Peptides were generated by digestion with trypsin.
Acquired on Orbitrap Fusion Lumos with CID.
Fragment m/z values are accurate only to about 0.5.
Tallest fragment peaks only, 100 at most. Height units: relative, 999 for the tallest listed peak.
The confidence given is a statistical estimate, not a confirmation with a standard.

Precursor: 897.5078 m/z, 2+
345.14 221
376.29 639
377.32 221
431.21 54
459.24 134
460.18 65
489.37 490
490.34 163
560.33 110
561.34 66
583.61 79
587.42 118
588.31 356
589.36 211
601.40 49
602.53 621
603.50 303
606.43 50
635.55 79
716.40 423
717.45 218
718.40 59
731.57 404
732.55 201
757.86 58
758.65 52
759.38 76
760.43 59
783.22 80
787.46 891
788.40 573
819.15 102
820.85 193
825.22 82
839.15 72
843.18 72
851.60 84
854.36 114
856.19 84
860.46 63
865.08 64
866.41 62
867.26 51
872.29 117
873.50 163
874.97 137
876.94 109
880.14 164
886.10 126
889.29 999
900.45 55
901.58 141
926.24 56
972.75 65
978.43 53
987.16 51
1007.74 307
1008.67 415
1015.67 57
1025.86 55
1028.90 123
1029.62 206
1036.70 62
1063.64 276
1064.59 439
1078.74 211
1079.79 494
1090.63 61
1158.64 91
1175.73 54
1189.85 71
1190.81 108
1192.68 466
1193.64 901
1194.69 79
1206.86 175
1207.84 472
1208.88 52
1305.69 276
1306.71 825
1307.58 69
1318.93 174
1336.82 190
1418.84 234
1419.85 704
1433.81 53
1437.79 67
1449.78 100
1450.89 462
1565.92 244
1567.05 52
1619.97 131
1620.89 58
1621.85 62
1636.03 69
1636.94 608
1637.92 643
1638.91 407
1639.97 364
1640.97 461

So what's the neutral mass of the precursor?
It comes to 1793.001 Da, via (m/z − 1.00728) × 2.

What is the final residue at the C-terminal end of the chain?
Lysine, i.e. K.

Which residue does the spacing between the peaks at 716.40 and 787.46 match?
The residue matching the gap of 71.06 is alanine (A), residue mass 71.04.

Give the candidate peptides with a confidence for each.
[TMT6plex]-DNEQALYELLK[TMT6plex]
Probability correct: 0.99

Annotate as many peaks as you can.
- y1, 376.29
- y2, 489.37
- y3, 602.53
- y4, 731.57
- y6, 1007.74
- y7, 1078.74
- y8, 1206.86
- y10, 1449.78
- b1, 345.14
- b2, 459.24
- b3, 588.31
- b4, 716.40
- b5, 787.46
- b6, 900.45
- b7, 1063.64
- b8, 1192.68
- b9, 1305.69
- b10, 1418.84
- y8-NH3, 1189.85
- b8-NH3, 1175.73
- a2, 431.21
- a3, 560.33
- a5, 759.38
- y1 iso1, 377.32
- y2 iso1, 490.34
- y3 iso1, 603.50
- b4 iso1, 717.45
- y4 iso1, 732.55
- b5 iso1, 788.40

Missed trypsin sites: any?
It has none.

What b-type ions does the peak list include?
b1, b2, b3, b4, b5, b6, b7, b8, b9 and b10.

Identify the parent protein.
Mesoderm induction early response protein 3 (MIER3, Q7Z3K6), residues 246 to 256.

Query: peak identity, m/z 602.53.
The peak at m/z 602.53 belongs to y3, i.e. the last 3 residues (LLK), charge 1+.